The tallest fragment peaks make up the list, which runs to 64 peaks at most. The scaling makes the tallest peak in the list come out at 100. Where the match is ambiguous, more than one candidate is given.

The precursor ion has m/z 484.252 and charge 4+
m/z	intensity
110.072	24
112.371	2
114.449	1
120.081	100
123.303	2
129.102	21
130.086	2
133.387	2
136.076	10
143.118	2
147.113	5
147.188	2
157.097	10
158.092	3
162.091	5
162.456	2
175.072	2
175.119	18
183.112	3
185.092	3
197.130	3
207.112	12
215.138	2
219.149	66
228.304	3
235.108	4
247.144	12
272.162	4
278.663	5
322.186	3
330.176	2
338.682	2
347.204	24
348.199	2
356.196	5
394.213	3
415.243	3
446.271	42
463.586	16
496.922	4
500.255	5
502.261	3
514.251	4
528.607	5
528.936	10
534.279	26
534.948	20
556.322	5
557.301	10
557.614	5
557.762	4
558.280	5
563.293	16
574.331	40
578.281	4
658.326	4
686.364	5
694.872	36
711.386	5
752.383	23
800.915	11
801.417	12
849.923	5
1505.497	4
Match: VFSPDGSRLYTHQVATR (0.99)
Formula: C85H132N26O26
Matched intensity: 78%
Bond coverage: 9 of 16
Protein: Cyclin-dependent kinase 20 (CDK20, Q8IZL9)
Location: 151-167
Organism: Homo sapiens
Neutral mass: 1932.979 Da
Explained peaks: 110.072 -> immonium H, 120.081 -> immonium F, 136.076 -> immonium Y, 157.097 -> internal SP-CO, 158.092 -> y1-NH3, 175.119 -> y1, 185.092 -> internal SP, 207.112 -> internal FS-CO, 219.149 -> a2, 235.108 -> internal FS, 247.144 -> b2, 272.162 -> internal VAT, 278.663 -> y5-H2O++, 330.176 -> y3-NH3, 347.204 -> y3, 356.196 -> y6++, 446.271 -> y4, 463.586 -> y12+++, 534.279 -> y14+++, 556.322 -> y5-H2O, 557.301 -> y5-NH3, 563.293 -> y15+++, 574.331 -> y5, 686.364 -> y12-NH3++, 694.872 -> y12++, 711.386 -> y6, 752.383 -> y13++, 800.915 -> y14++, 801.417 -> y14++ isotope

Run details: Species sampled: Homo sapiens. Proteins were cut into peptides with trypsin. The fragmentation method was HCD.